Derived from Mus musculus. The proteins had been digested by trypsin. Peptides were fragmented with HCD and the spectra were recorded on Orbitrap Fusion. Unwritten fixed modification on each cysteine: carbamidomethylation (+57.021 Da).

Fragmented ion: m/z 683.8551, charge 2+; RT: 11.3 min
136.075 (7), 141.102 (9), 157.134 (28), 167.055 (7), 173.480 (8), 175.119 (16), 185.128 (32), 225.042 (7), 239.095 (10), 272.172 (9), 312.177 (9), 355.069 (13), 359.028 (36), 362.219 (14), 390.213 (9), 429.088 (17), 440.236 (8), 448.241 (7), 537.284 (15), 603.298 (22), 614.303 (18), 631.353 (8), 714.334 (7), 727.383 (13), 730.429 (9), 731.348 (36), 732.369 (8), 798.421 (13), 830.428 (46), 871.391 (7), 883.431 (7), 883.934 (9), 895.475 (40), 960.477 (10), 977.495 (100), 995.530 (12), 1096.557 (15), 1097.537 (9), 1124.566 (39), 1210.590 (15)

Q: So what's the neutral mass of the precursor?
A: It comes to 1365.696 Da, via (m/z − 1.00728) × 2.

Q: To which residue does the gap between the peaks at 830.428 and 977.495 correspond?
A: A difference of 147.067 is observed; it matches phenylalanine (F), residue mass 147.068.

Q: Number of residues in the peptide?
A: Number of residues: 9.

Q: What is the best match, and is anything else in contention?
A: K[GG]FFVQYQHR, 0.99

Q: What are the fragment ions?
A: y7 at 977.50, y6 at 830.43, y8 at 1124.57, y5 at 731.35, y4 at 603.30, y1 at 175.12, b3 at 537.28, a2 at 362.22, y7-NH3 at 960.48, b2 at 390.21, y2 at 312.18, y3 at 440.24, immonium Y at 136.08, y5-NH3 at 714.33

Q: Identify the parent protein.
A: Galectin-9 (Lgals9, O08573), residues 116 to 124.